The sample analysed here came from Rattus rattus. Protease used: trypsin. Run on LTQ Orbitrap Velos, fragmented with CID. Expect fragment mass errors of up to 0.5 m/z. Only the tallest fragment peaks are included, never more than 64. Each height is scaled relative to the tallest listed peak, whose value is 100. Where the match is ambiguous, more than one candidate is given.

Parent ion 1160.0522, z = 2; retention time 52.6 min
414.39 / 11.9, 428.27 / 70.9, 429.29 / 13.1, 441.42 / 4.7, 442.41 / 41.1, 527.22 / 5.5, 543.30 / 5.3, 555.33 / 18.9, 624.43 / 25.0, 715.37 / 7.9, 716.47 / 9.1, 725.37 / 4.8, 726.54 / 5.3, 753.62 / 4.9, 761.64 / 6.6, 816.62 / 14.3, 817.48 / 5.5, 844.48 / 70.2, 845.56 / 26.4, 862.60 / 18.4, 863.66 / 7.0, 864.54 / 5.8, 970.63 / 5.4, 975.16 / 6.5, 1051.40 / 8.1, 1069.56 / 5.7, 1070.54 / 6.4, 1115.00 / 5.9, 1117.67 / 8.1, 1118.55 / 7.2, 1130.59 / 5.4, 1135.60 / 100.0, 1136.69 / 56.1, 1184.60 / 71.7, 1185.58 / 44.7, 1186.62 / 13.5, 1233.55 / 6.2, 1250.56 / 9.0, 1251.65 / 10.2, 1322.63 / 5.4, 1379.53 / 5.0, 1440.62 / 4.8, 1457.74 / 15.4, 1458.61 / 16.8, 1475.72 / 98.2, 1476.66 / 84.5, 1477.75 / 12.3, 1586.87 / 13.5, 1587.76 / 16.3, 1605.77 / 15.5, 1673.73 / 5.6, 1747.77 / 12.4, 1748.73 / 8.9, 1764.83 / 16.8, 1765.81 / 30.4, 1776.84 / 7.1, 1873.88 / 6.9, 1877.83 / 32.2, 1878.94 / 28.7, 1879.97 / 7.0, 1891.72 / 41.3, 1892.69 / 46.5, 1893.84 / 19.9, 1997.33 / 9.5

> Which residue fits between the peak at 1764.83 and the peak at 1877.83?
Observed 113.00, residue mass 113.08, matched to leucine or isoleucine (L/I).

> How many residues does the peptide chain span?
A total of 19 residues.

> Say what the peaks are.
y4 428.27 | y5 +D 543.30 | y7 +FA 761.64 | y8 +T 862.60 | y11 +GSE 1135.60 | y12 +D 1250.56 | y15 +PGA 1475.72 | y17 +C[Carbamidomethyl]E 1764.83 | y18 +L 1877.83 | b1 +[iTRAQ8plex]-H 442.41 | b2 +L 555.33 | b3 +C[Carbamidomethyl] 715.37 | b4 +E 844.48 | b7 +PGA 1069.56 | b8 +D 1184.60 | b11 +GSE 1457.74 | b14 +TFA 1776.84 | b15 +D 1891.72 | b16(2+) +G 975.16 | y11-H2O 1117.67 | y12-NH3 1233.55 | y15-NH3 1458.61 | y16-NH3 1587.76 | y17-NH3 1747.77 | b15-H2O 1873.88 | a1 414.39 | a4 816.62 | a6 970.63 | y4 iso1 429.29 | b4 iso1 845.56 | y8 iso1 863.66 | y11 iso1 1136.69 | b8 iso1 1185.58 | y15 iso1 1476.66 | y17-NH3 iso1 1748.73 | y18 iso1 1878.94 | b15 iso1 1892.69

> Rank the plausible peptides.
1. [iTRAQ8plex]-HLC[Carbamidomethyl]EPGADGSETFADGVPR, probability 0.99